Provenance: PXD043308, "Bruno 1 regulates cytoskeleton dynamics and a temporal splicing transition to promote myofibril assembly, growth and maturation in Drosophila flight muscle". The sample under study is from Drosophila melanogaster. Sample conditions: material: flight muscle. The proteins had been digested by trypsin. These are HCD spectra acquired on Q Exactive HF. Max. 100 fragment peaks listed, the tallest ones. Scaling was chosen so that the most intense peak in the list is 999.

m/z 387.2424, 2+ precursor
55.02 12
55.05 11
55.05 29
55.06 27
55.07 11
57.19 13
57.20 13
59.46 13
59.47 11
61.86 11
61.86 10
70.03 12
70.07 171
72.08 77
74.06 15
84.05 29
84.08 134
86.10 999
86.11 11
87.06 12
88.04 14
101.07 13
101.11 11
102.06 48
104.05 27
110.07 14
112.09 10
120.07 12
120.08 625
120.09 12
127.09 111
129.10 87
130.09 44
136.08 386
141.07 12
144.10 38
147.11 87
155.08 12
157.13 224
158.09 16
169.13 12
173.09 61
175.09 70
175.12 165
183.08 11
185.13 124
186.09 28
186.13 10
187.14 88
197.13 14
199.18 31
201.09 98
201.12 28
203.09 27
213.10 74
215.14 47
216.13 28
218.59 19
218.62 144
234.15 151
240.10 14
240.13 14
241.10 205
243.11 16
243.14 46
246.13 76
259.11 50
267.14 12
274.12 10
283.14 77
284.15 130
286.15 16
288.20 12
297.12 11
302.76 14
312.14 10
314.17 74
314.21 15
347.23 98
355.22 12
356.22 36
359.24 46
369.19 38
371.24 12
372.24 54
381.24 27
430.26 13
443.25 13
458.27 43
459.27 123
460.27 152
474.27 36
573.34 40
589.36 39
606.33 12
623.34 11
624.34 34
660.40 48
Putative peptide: LAEILSK
Confidence: 0.75
Alternative assignments: LAELISK - 0.20
The sequence fits with Ile and with Leu.
Observed mass: 772.470 Da
Matched peaks (top candidate): 84.05 [immonium E-H2O], 84.08 [immonium K-NH3], 86.10 [immonium L/I], 101.11 [immonium K], 102.06 [immonium E], 129.10 [y1-H2O], 130.09 [y1-NH3], 147.11 [y1], 157.13 [a2], 185.13 [b2], 216.13 [y2-H2O], 234.15 [y2], 314.17 [b3], 314.21 [internal ILS], 347.23 [y3], 356.22 [internal EIL], 443.25 [internal EILS], 589.36 [y5], 660.40 [y6]